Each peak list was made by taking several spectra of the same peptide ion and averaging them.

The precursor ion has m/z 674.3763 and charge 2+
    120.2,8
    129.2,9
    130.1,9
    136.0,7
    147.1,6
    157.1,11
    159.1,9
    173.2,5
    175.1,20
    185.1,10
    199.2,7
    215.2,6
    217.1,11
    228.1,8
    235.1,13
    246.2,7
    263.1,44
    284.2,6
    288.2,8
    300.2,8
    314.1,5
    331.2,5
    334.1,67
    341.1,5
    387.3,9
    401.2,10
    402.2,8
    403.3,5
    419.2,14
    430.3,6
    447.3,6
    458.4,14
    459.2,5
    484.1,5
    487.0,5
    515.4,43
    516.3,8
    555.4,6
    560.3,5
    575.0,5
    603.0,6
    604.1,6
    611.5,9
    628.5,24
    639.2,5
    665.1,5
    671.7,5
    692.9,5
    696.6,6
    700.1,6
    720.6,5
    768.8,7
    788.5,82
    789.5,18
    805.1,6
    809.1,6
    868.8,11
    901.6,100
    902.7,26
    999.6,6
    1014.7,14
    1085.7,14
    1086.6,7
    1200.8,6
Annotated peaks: 175.1 [y1], 288.2 [y2], 387.3 [y3], 458.4 [y4], 515.4 [y5], 628.5 [y6], 788.5 [y7], 901.6 [y8], 1014.7 [y9], 1085.7 [y10], 1200.8 [y11], 263.1 [b2], 334.1 [b3], 447.3 [b4], 560.3 [b5], 157.1 [y1-H2O], 611.5 [y6-NH3], 430.3 [b4-NH3], 235.1 [a2], 419.2 [a4], 459.2 [y4 M+1], 516.3 [y5 M+1], 789.5 [y7 M+1], 902.7 [y8 M+1], 1086.6 [y10 M+1]
Possible peptides:
1. FDAILC[Carbamidomethyl]IGAVIR [near certain]
PTMs: carbamidomethylation on C6 | Elemental formula: C61H102N16O16S | Explained intensity: 69% | Backbone bonds with an ion: 11 of 11

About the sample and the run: Material from Zea mays was analysed. Method used for fragmentation: HCD. MS2 resolution: low (0.5 m/z tolerance).